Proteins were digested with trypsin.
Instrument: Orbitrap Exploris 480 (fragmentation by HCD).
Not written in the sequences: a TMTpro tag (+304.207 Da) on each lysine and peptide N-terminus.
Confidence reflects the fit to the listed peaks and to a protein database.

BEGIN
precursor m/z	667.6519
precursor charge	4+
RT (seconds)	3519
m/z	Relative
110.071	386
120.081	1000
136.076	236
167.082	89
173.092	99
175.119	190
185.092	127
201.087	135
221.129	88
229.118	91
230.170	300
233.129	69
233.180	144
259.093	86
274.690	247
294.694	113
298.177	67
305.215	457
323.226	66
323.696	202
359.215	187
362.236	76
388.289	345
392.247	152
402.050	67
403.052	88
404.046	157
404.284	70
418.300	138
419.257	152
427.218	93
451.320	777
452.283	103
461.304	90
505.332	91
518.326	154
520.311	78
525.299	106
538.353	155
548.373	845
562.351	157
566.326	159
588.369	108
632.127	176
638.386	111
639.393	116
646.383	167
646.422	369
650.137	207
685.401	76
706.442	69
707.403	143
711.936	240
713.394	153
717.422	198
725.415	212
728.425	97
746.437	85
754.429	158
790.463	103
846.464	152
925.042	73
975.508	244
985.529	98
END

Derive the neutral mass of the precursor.
Applying (m/z − 1.00728) × 4 yields 2666.578 Da.

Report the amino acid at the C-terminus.
Lysine (K)

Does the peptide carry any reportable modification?
No.

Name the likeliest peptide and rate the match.
LSGPSLKMPSLEISAPK
ID confidence: high

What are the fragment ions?
451.320 → y1 +K
548.373 → y2 +P
274.690 → y2^2
706.442 → y4 +SA
418.300 → b1 +L
505.332 → b2 +S
562.351 → b3 +G
746.437 → b5 +PS
646.422 → b7^2 +LK
711.936 → b8^2 +M
925.042 → b12^2
728.425 → b5-H2O
298.177 → internal-PSL
427.218 → internal-PSLE
305.215 → tag ion

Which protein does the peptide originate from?
Neuroblast differentiation-associated protein AHNAK (AHNAK, Q09666), residues 4899 to 4915.

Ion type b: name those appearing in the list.
b1, b2, b3, b5, b7, b8 and b12.

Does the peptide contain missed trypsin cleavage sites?
Missed after K7; count 1.

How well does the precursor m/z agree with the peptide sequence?
The calculated value is m/z 667.6538, and the resulting error is -2.9 ppm.